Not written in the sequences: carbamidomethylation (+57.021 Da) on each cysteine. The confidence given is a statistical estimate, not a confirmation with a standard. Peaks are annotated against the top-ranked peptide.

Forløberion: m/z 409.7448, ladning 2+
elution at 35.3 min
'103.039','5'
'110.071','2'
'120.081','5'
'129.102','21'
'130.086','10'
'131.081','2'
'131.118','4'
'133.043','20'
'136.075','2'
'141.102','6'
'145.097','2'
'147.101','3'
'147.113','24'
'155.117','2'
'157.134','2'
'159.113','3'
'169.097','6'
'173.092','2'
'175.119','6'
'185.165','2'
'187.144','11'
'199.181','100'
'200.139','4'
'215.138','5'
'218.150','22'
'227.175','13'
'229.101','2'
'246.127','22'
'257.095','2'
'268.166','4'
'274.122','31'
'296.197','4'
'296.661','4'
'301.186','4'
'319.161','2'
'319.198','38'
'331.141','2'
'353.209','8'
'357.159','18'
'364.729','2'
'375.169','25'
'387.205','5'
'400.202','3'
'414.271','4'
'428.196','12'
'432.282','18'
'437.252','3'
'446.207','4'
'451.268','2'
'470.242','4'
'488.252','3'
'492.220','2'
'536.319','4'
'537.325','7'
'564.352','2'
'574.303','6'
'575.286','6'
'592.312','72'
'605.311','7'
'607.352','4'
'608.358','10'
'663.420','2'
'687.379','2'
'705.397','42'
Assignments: 199.181 -> a2; 592.312 -> y5; 705.397 -> y6; 319.198 -> y3; 274.122 -> LC internal; 375.169 -> CLT internal; 147.113 -> y1; 218.150 -> y2; 246.127 -> LC-28 internal; 129.102 -> y1-18; 133.043 -> Imm-C(cam); 432.282 -> y4; 357.159 -> CLT-18 internal; 227.175 -> b2; 187.144 -> LT-28 internal; 130.086 -> y1-17; 575.286 -> y5-17; 574.303 -> y5-18; 387.205 -> b3; 215.138 -> LT internal; 446.207 -> CLTA internal; 301.186 -> y3-18; 200.139 -> y2-18; 296.661 -> y5^2; 414.271 -> y4-18; 488.252 -> LCLT internal; 173.092 -> TA internal; 145.097 -> TA-28 internal; 687.379 -> y6-18
Rank 1: LLCLTAK
Assignment confidence: firm
Not ruled out: n/a
PTMs: only the fixed ones
Elemental formula: C36H67N9O10S
Mass error: +2.3 ppm
Share of listed intensity explained: 79%
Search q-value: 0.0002
Taxon: Chlamydomonas reinhardtii
Neutral mass: 817.475 Da
Stretches of unproven order: none

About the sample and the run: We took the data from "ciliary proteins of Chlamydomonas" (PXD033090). The material is from Chlamydomonas reinhardtii. Recorded for this sample: strain: 21gr (CC-1690, mt+); genotype: wild type; material: cilia. The protease used was trypsin. MS instrument: Q Exactive HF | fragmentation: HCD.